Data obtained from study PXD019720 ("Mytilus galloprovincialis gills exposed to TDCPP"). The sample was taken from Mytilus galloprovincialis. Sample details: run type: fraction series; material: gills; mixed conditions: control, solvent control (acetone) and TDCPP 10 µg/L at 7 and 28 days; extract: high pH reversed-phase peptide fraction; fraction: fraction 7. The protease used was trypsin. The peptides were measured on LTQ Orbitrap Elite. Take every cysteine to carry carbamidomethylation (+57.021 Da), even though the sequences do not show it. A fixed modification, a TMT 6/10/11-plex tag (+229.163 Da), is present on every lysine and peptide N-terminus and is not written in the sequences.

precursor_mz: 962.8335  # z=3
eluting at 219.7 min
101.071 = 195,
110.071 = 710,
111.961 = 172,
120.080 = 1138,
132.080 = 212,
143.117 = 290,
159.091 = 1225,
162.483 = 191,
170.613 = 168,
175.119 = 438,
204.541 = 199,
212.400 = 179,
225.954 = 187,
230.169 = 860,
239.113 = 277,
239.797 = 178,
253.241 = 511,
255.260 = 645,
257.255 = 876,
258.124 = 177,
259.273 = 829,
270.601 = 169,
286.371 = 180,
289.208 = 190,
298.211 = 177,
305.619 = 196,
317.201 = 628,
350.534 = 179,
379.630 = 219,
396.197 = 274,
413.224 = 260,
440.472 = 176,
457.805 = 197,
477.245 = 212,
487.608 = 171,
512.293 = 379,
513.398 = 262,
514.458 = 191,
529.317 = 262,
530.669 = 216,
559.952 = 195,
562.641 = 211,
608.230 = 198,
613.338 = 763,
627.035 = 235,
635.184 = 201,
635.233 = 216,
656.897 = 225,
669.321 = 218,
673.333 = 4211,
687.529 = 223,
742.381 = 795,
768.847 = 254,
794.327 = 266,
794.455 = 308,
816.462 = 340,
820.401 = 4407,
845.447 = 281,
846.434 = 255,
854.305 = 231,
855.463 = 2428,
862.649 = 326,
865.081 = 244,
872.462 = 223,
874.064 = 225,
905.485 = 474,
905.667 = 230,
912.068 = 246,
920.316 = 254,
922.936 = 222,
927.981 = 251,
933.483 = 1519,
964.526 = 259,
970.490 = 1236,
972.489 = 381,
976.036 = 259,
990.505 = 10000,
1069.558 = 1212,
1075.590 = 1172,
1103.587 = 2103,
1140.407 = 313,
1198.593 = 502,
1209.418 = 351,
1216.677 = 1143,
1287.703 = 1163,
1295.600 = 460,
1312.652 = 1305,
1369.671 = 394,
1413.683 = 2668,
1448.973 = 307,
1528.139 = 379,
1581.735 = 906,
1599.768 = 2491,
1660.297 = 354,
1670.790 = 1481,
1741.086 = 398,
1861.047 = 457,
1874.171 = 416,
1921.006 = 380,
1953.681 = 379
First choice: SPGSDFLGILAWTNEVDLETVHTR
Probability correct: 99%
Runners-up: -
Modified residues: only the fixed ones
Molecular formula: C126[13C]4H201N32[15N]O41
Precursor mass error: +0.8 ppm
Intensity explained: 71%
Backbone bonds with an ion: 19 of 23
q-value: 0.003
Protein match: Uncharacterized protein (MGAL_10B077028, A0A8B6EEE8)
Location: 19-42
Species: Mytilus galloprovincialis
Measured neutral mass: 2885.479 Da
Specificity: one end was not made by the enzyme
Fragment annotation:
immonium H	110.07
immonium F	120.08
immonium W	159.09
y1	175.12
intact tag	230.17
int HT	239.11
int AW	258.12
a1	289.21
int ILA	298.21
b1	317.20
y3-NH3	396.20
y3	413.22
y4	512.29
y5	613.34
b5	673.33
y6	742.38
b6	820.40
y7	855.46
a7	905.49
b7	933.48
y8	970.49
b8-H2O	972.49
b8	990.51
y9	1069.56
a9	1075.59
b9	1103.59
y10	1198.59
b10	1216.68
b11	1287.70
y11	1312.65
y12	1413.68
y13	1599.77
y14	1670.79